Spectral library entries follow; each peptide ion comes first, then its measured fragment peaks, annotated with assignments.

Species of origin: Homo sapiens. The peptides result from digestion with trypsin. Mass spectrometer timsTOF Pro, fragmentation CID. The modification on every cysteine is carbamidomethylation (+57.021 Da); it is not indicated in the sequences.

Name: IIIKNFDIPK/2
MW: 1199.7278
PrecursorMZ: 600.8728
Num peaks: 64
108.104 4
127.509 3
127.994 3
155.857 1
227.177 2 b2
244.168 6 y2
311.137 2
357.252 5 y3
358.535 1
377.148 1 int NFD
423.252 2
431.245 5 y7²⁺
471.258 1
473.200 1
475.312 1
479.287 2 b8²⁺
490.231 1 int NFDI
496.096 2
506.834 2
508.777 2
538.139 1
544.331 8 y9²⁺
544.825 2
544.845 1
553.903 2
583.288 1
583.398 2
616.381 1
618.325 12
619.341 5 y5
629.301 2
630.296 3
631.389 2
646.328 3
700.434 1
714.378 3
717.366 1
731.414 14
732.446 1
732.476 1
733.394 23 y6
733.537 1
755.485 2
761.402 2
770.484 1
810.506 1
818.203 2
828.464 2
844.491 23 b7
845.521 1
846.471 2
861.480 29 y7
873.477 1
912.556 1
913.574 2
929.248 1
929.645 2
941.547 1
957.574 16 b8
957.598 2
974.570 29 y8
985.519 2
1087.656 2 y9
1200.739 100 precursor
Probability: 0.99